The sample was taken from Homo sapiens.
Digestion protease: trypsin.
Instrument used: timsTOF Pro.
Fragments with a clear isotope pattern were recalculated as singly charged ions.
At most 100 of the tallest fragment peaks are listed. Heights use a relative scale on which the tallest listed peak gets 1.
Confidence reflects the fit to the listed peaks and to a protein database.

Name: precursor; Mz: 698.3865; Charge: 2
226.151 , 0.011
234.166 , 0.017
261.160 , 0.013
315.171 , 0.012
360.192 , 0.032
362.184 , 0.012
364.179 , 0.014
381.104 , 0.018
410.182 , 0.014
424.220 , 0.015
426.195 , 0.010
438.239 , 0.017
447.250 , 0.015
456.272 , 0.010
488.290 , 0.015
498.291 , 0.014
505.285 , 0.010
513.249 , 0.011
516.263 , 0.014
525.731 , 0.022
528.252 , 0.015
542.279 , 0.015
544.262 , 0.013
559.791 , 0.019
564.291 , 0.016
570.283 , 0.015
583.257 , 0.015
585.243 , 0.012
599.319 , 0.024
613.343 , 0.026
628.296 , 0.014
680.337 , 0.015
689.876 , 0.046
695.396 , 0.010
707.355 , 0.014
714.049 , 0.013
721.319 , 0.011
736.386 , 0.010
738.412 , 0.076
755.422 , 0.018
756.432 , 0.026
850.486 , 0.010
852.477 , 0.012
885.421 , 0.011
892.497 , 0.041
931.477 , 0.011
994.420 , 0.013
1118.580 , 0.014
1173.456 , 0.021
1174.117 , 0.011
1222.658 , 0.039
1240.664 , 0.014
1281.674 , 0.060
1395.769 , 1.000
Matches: {"IFGSVHPVRPMR": 0.90}
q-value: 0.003
Organism: Homo sapiens
Precursor neutral mass: 1394.758 Da
Order not shown by the fragments: I1-F2, G3-V5, P7-R12
Assigned peaks: 261.160 = b(2) | 438.239 = y(7)-NH3^2 | 542.279 = y(4)-NH3 | 559.791 = y(10)-NH3^2 | 689.876 = parent-NH3^2 | 738.412 = y(6)-NH3 | 755.422 = y(6) | 892.497 = y(7) | 1118.580 = y(10)-NH3 | 1395.769 = parent